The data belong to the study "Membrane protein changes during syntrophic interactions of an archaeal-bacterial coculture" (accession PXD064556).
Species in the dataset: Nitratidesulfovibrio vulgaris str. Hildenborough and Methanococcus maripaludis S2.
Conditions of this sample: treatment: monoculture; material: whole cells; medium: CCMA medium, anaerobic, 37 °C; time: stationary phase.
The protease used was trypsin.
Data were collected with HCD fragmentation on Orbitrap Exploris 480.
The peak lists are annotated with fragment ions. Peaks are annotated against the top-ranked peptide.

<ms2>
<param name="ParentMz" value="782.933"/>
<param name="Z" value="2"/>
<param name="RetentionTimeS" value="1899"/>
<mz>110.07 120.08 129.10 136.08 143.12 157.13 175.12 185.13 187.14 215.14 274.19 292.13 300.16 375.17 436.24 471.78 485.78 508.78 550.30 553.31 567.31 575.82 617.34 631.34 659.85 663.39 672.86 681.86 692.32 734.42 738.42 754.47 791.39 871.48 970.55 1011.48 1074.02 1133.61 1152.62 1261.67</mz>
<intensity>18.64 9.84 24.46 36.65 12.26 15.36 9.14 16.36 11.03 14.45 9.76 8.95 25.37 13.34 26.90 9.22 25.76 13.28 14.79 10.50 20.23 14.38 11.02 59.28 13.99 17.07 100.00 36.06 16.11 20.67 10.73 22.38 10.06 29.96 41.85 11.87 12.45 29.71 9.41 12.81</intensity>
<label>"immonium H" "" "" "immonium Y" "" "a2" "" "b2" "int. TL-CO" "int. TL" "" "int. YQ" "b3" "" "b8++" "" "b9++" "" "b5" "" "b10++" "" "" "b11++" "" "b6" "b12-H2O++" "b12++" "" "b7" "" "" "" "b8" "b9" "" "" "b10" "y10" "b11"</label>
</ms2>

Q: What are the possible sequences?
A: ALDIHLAHVYQTLA
How sure: firm

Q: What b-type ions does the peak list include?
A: b2, b3, b5, b6, b7, b8, b9, b10, b11 and b12.

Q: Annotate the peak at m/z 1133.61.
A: Peak at m/z 1133.61, assigned b10: the first 10 residues (ALDIHLAHVY), charge 1+.

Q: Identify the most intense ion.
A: mz=672.86; ion=b12-H2O++; description=the first 12 residues (ALDIHLAHVYQT), charge 2+ after loss of water